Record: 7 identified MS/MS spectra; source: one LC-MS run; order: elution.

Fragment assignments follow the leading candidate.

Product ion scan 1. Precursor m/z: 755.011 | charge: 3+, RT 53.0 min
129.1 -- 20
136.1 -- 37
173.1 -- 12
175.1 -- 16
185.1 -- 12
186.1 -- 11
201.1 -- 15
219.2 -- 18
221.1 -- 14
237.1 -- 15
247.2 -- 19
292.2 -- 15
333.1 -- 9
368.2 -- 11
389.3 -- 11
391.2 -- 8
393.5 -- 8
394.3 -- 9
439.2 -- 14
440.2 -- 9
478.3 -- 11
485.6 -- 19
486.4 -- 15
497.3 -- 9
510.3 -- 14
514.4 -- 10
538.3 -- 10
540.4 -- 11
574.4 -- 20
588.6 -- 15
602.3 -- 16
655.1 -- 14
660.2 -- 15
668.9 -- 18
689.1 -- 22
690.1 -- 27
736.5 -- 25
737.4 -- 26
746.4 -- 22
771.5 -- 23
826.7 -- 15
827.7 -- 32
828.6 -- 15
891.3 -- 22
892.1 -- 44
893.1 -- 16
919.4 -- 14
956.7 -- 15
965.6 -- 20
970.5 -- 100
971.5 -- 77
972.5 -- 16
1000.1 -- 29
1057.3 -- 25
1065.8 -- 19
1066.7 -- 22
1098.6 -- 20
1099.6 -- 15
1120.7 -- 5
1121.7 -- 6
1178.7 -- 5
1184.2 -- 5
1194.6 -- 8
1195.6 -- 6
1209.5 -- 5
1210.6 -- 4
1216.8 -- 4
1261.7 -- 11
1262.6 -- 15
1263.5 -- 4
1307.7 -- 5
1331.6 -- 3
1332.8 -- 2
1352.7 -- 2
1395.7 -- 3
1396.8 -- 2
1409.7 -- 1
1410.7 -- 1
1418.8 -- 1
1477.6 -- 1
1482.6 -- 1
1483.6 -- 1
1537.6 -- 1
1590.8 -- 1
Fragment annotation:
ion	m/z
y1	175.1
y5	602.3
y9	1120.7
y11	1395.7
y12	1482.6
y15²⁺	892.1
y16²⁺	956.7
y17²⁺	1000.1
b2-H2O	247.2
a2	237.1
immonium Y	136.1
y11 13C	1396.8
y12 13C	1483.6
Best candidate: YTSEDNASFQEIM[Oxidation]EVAKER (0.98)
Modifications: oxidation on M13
Chemical formula: C95H147N25O37S
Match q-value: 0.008
Protein match: Splicing factor ESS-2 homolog (ESS2, Q96DF8)
Species: Homo sapiens
Residues the ladder does not order: Y1-T2, D5-A7, F9-Q10, E11-E14, V15-E18

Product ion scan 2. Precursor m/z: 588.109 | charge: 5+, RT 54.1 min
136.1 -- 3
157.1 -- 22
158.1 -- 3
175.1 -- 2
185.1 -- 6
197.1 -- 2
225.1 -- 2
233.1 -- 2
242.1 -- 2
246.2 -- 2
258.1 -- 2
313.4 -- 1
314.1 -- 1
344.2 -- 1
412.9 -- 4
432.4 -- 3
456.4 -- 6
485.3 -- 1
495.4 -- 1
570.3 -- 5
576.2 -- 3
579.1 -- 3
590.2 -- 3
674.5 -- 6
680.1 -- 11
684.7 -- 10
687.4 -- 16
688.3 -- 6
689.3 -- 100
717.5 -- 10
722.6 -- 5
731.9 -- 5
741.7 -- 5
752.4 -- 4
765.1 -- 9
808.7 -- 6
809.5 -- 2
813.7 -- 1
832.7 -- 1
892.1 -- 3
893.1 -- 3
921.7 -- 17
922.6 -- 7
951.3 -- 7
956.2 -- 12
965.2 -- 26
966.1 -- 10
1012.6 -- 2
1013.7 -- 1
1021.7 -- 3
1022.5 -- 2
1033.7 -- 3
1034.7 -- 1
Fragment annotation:
ion	m/z
y1	175.1
y3	432.4
y6	687.4
y7²⁺	412.9
y17²⁺	965.2
b2	185.1
b26³⁺	921.7
y5-H2O	570.3
a2 or y1-H2O	157.1
y17-H2O²⁺ or y26³⁺	956.2
y6 13C	688.3
Best candidate: ALGAEIVRTPTNARFDSPESHVGVAWR (0.90)
Modifications: none
Chemical formula: C129H202N40O39
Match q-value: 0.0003
Protein match: Cystathionine beta-synthase (CBS, P35520)
Species: Homo sapiens
Residues the ladder does not order: A1-L2, G3-P10, T11-S20, V22-V24, A25-W26

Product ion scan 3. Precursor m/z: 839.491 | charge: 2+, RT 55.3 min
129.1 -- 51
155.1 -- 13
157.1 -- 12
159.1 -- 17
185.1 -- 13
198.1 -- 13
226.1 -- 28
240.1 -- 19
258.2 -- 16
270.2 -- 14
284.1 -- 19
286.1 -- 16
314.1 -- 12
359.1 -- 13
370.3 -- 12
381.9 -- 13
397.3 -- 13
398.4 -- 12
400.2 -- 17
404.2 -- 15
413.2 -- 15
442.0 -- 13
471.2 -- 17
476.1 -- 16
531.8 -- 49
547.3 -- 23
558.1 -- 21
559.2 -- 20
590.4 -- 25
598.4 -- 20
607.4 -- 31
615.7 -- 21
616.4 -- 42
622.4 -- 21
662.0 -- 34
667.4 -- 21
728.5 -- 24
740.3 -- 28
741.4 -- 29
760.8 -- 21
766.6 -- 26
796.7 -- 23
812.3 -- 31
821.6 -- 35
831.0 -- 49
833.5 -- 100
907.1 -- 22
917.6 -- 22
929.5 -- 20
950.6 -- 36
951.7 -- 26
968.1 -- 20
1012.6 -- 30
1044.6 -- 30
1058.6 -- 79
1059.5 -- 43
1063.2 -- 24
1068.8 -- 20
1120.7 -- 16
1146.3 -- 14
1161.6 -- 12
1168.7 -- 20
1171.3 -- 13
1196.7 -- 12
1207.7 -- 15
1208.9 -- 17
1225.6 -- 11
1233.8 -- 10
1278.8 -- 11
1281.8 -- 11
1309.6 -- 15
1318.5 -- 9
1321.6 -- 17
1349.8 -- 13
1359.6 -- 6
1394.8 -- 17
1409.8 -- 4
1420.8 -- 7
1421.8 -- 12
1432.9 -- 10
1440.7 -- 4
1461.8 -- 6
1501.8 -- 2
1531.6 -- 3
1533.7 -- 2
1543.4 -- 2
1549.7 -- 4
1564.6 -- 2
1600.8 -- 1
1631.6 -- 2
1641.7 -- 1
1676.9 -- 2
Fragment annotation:
ion	m/z
y2	284.1
y3	397.3
y6	740.3
y8	950.6
y10	1120.7
y11	1207.7
y12	1278.8
y13	1349.8
y14	1420.8
y15	1549.7
b2	258.2
b4	400.2
b5	471.2
b6	558.1
b8	728.5
b12	1168.7
b13	1281.8
b14	1394.8
y1-H2O	129.1
b2-H2O	240.1
b7-NH3	598.4
b15²⁺ or y15-H2O²⁺	766.6
y8 13C	951.7
Best candidate: KEAAASGLPLMVIIHK (0.99)
Modifications: none
Chemical formula: C76H132N20O20S
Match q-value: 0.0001
Protein match: Thioredoxin domain-containing protein 12 (TXNDC12, O95881)
Species: Homo sapiens
Residues the ladder does not order: G7-L8, P9-L10, M11-V12, H15-K16

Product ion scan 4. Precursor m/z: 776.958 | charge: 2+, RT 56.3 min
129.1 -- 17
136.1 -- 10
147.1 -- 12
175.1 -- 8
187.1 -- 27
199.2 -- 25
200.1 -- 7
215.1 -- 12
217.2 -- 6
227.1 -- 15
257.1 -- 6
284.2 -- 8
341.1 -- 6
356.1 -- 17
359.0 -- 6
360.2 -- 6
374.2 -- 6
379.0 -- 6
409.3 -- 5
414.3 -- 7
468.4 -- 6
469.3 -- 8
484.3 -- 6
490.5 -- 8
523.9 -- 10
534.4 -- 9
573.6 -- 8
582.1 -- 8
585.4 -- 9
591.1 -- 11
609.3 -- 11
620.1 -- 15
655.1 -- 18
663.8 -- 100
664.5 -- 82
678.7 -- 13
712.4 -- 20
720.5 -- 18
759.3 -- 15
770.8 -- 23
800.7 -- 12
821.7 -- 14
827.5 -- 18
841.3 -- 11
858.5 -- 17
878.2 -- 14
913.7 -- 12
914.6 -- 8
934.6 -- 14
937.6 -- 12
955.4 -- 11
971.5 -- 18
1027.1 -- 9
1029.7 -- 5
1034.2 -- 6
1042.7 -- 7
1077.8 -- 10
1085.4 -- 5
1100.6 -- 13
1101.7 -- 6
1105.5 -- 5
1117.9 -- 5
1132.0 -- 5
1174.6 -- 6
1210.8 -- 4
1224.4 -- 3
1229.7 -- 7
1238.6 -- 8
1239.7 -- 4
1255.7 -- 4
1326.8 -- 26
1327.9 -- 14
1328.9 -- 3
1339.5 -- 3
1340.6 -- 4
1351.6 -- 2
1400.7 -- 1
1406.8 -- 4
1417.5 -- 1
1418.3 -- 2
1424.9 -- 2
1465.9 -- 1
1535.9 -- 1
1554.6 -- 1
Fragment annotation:
ion	m/z
y1	147.1
y3	374.2
y7	858.5
y8	971.5
y9	1100.6
y10	1229.7
y11	1326.8
y11²⁺	663.8
y12²⁺	720.5
b2	227.1
b12	1406.8
y1-H2O	129.1
y3-H2O	356.1
a2	199.2
y9 13C	1101.7
y11 13C	1327.9
Best candidate: ILPEEITNLRNLK (0.99)
Modifications: none
Chemical formula: C69H121N19O21
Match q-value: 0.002
Protein match: Leucine-rich repeat-containing protein 40 (LRRC40, Q9H9A6)
Species: Homo sapiens
Residues the ladder does not order: T7-R10, N11-L12

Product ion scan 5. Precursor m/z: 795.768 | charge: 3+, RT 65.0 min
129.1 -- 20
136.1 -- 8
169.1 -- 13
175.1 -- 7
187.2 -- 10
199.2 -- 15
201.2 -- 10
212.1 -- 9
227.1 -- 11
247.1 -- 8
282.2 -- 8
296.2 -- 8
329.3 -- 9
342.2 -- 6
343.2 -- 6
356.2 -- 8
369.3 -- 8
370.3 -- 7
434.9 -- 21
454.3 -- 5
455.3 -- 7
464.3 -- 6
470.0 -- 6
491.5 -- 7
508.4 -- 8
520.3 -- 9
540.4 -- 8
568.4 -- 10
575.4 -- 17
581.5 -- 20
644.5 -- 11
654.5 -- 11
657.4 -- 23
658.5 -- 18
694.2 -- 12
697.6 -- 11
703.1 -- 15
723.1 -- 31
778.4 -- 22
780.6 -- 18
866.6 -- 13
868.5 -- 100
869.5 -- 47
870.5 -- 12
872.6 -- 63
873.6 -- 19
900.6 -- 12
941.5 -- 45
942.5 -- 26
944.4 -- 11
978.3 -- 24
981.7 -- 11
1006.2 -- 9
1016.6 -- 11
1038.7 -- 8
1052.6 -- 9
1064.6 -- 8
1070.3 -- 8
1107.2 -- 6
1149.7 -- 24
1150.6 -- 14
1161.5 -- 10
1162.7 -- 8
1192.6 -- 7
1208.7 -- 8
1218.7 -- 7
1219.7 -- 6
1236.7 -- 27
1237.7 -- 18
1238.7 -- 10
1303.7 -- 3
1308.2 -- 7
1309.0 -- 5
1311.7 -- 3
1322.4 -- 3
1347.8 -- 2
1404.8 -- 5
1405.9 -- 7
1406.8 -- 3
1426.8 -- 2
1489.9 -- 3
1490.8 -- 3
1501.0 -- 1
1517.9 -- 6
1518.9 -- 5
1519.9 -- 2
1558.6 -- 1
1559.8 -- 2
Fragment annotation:
ion	m/z
y1	175.1
y6	657.4
y6²⁺	329.3
y8	868.5
y8²⁺	434.9
y9	981.7
y9²⁺	491.5
y10	1052.6
y11	1149.7
y11²⁺	575.4
y13	1347.8
y14²⁺	723.1
b3	343.2
b6²⁺	342.2
b8	941.5
b9	1038.7
b10²⁺	568.4
b11	1236.7
b13	1404.8
b13²⁺	703.1
b14	1517.9
b19²⁺	1006.2
y14-H2O	1426.8
y15-H2O²⁺	778.4
b11-H2O	1218.7
a2	187.2
y8 13C	869.5
b8 13C	942.5
y11 13C	1150.6
b11 13C	1237.7
b14 13C	1518.9
Best candidate: TLQLRAEEPPTPALPNPGQLSR (0.99)
Modifications: none
Chemical formula: C104H173N31O33
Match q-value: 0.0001
Protein match: Pleckstrin homology domain-containing family O member 1 (PLEKHO1, Q53GL0)
Species: Homo sapiens
Residues the ladder does not order: T1-Q3, L4-A6, P15-N16, P17-Q19, L20-S21

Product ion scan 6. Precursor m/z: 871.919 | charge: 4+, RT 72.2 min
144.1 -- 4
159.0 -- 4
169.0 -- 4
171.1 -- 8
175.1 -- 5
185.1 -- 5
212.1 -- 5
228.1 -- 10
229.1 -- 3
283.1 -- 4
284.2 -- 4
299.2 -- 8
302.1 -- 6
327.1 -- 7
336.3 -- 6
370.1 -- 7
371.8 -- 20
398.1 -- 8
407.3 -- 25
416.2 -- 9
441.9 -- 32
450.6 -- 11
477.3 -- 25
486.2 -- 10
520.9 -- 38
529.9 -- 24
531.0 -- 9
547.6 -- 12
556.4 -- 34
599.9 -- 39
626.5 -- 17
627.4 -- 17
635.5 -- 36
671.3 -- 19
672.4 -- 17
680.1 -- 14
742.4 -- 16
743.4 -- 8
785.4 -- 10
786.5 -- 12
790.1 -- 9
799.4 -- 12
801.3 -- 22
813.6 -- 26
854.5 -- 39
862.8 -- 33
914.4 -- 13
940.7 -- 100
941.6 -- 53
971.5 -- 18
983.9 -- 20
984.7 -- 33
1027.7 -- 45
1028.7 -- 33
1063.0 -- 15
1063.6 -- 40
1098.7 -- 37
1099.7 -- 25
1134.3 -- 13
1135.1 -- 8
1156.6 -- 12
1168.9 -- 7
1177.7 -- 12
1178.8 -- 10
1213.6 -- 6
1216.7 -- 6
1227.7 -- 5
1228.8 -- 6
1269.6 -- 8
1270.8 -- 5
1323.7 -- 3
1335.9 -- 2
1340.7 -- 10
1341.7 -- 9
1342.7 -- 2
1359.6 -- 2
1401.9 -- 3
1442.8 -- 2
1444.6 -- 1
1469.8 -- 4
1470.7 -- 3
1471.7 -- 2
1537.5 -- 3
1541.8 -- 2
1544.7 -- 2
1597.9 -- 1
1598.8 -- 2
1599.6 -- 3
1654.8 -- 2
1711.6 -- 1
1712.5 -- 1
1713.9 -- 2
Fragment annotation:
ion	m/z
y1	175.1
y15	1599.6
y17	1713.9
y20²⁺	984.7
y28³⁺	862.8
b4	416.2
b7	671.3
b7²⁺	336.3
b8	742.4
b8²⁺	371.8
b9	813.6
b9²⁺	407.3
b10²⁺	450.6
b11	971.5
b11²⁺	486.2
b12²⁺	529.9
b14	1216.7
b29²⁺	1228.8
b33³⁺	983.9
b3-H2O	327.1
b4-H2O	398.1
b15-H2O	1269.6
b16-H2O	1340.7
b26-H2O²⁺	1063.0
b16²⁺ or y21-H2O³⁺	680.1
a9 or y7-H2O	785.4
b8 13C	743.4
b15-H2O 13C	1270.8
Best candidate: RSTAPSAAASASASAAASSPAGGGAEALELLEHCGVCR (0.99)
Modifications: none
Chemical formula: C141H234N46O53S2
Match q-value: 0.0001
Protein match: Transcription intermediary factor 1-beta (TRIM28, Q13263)
Species: Homo sapiens
Residues the ladder does not order: R1-A4, P5-A7, A13-S14, A15-S18, S19-A21, G24-E29, L30-H33, C34-C37

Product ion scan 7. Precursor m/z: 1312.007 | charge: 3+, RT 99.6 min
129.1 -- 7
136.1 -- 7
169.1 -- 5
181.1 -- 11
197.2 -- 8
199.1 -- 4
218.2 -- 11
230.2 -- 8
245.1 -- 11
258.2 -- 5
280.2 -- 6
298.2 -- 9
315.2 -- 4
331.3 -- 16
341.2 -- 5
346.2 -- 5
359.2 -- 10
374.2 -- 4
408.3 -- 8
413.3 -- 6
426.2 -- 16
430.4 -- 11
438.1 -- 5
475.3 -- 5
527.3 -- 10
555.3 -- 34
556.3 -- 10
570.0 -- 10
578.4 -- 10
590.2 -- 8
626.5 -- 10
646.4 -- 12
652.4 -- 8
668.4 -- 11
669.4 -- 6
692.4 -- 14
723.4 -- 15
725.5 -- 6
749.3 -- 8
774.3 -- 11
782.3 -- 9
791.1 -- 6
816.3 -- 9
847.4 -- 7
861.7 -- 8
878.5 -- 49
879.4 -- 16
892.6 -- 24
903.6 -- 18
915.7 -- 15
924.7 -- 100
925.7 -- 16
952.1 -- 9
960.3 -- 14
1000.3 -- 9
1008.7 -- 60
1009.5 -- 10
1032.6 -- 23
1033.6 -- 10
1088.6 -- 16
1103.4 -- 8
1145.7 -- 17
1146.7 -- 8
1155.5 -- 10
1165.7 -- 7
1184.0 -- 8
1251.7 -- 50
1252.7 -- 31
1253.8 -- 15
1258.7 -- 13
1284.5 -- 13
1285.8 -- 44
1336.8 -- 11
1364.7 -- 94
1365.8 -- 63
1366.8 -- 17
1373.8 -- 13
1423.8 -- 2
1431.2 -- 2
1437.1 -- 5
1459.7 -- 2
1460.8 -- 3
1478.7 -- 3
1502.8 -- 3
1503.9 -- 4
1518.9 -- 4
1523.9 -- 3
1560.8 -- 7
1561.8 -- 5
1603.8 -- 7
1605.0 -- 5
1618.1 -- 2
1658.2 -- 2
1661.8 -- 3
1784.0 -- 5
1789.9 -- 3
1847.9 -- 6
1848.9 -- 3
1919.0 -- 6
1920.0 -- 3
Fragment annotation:
ion	m/z
y2	218.2
y3	331.3
y4	430.4
y5²⁺	280.2
y6	646.4
y7	774.3
y8	903.6
y9	1032.6
y10	1145.7
y11	1258.7
y12	1373.8
y13	1502.8
y14	1603.8
y16	1847.9
y16²⁺	924.7
y23²⁺	1285.8
y25²⁺	1423.8
b5	578.4
b6	692.4
b8	878.5
b10	1088.6
b11	1251.7
b11²⁺	626.5
b12	1364.7
b14	1560.8
b16	1789.9
y1-H2O	129.1
b2-H2O	197.2
a12	1336.8
b17²⁺ or y17²⁺	960.3
y18²⁺ or b18²⁺	1008.7
immonium Y	136.1
b8 13C	879.4
y9 13C	1033.6
y10 13C	1146.7
b11 13C	1252.7
b12 13C	1365.8
y13 13C	1503.9
b14 13C	1561.8
y16 13C	1848.9
Best candidate: LTLLHNGEPLYIPVTQEPAPM[Oxidation]TEDLLEEQSEVLAK (0.99)
Modifications: oxidation on M21
Chemical formula: C175H281N41O59S
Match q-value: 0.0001
Protein match: Rab3 GTPase-activating protein catalytic subunit (RAB3GAP1, Q15042)
Species: Homo sapiens
Residues the ladder does not order: L1-H5, G7-E8, P9-L10, P13-V14, T15-Q16, E17-A19, P20-M21, A34-K35

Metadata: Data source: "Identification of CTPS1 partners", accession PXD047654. The sample was sourced from Homo sapiens. Sample details: strain: HEK293T; material: cells; extract: GFP-Trap immunoprecipitate, on-bead tryptic digest. The proteins underwent trypsin digestion. Fragmentation by HCD; spectra measured on Orbitrap Fusion. Fragment m/z values are accurate only to about 0.5.